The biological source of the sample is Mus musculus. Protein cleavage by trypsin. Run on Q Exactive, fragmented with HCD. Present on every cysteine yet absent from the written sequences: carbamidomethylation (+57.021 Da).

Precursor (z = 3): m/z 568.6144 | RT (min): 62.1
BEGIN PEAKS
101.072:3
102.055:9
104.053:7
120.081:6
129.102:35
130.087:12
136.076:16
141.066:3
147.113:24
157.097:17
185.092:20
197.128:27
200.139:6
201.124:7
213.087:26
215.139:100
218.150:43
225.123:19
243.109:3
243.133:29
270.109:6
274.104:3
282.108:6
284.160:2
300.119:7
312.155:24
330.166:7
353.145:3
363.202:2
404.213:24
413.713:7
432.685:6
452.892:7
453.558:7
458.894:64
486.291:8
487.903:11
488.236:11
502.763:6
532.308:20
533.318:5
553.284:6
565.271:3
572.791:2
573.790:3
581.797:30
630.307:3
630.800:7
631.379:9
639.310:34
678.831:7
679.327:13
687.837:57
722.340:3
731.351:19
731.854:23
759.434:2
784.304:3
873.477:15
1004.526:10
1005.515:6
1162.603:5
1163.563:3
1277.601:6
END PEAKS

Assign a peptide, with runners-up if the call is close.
{"ELSPDGTMNQVKGEAK": "firm, 99%"}

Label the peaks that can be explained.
{"y1": 147.113, "y2": 218.150, "y4": 404.213, "y5": 532.308, "y6": 631.379, "y7": 759.434, "y8": 873.477, "y9": 1004.526, "y9 2+": 502.763, "y10 2+": 553.284, "y11 2+": 581.797, "y12": 1277.601, "y12 2+": 639.310, "y13 2+": 687.837, "y13 3+": 458.894, "y14 2+": 731.351, "y14 3+": 487.903, "b2": 243.133, "b3": 330.166, "b13 2+": 679.327, "y1-H2O": 129.102, "y1-NH3": 130.087, "y2-H2O": 200.139, "y2-NH3": 201.124, "y11-H2O 2+": 572.791, "y12-H2O 2+": 630.307, "y12-NH3 2+": 630.800, "y13-H2O 2+": 678.831, "y14-H2O 2+": 722.340, "b2-H2O": 225.123, "b3-H2O": 312.155, "a1": 102.055, "a2": 215.139, "int. SP-CO": 157.097, "int. SP": 185.092, "int. PD": 213.087, "int. NQ": 243.109, "int. PDG": 270.109, "int. DGT": 274.104, "int. SPD-H2O": 282.108, "int. SPD": 300.119, "immonium Q": 101.072, "immonium M": 104.053, "y14 3+ M+1": 488.236, "y14 2+ M+1": 731.854}